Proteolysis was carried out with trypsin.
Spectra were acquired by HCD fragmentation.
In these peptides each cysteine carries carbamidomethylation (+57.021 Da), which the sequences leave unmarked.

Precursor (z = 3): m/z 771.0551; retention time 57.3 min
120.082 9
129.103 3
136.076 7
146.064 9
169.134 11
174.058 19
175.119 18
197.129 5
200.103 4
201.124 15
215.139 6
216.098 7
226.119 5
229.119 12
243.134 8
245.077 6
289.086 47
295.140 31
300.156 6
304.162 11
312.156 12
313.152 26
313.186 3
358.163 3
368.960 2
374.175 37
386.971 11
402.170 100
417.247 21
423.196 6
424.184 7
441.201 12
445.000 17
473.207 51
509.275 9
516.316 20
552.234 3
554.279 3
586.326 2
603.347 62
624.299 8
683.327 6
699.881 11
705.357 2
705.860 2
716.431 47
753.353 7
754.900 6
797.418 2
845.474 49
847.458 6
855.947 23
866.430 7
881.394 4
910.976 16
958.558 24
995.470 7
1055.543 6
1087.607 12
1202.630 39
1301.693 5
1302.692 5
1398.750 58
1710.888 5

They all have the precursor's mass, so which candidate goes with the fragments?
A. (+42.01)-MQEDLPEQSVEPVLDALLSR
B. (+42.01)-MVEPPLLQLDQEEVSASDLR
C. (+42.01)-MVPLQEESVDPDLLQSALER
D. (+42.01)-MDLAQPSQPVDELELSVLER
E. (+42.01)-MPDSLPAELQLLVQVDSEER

Choice D, (+42.01)-MDLAQPSQPVDELELSVLER. Ion types: b and y; matched: 2 for A, 3 for B, 4 for C, 19 for D and 3 for E.

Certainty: near certain
Peak assignments: a1 at 146.06, int(PV-CO) at 169.13, b1 at 174.06, y1 at 175.12, int(PV) at 197.13, int(AQ) at 200.10, int(LS) at 201.12, int(EL-CO) at 215.14, int(SQ) at 216.10, int(QP) at 226.12, int(DL) at 229.12, int(EL) at 243.13, int(DE) at 245.08, b2 at 289.09, int(QPS-H2O) at 295.14, int(DLA) at 300.16, y2 at 304.16, int(PVD) at 312.16, int(QPS) at 313.15, int(LAQ) at 313.19, int(DEL) at 358.16, a3 at 374.18, b3 at 402.17, y3 at 417.25, int(PVDE) at 441.20, b4 at 473.21, int(PSQPV) at 509.28, y4 at 516.32, int(PVDEL) at 554.28, y5-NH3 at 586.33, y5 at 603.35, int(PSQPVD) at 624.30, int(PVDELE) at 683.33, y12^2 at 699.88, y6 at 716.43, y13-H2O^2 at 754.90, y7 at 845.47, y15^2 at 855.95, y16-H2O^2 at 910.98, y8 at 958.56, y9 at 1087.61, y10 at 1202.63, y11 at 1301.69, y11 iso1 at 1302.69, y12 at 1398.75, y15 at 1710.89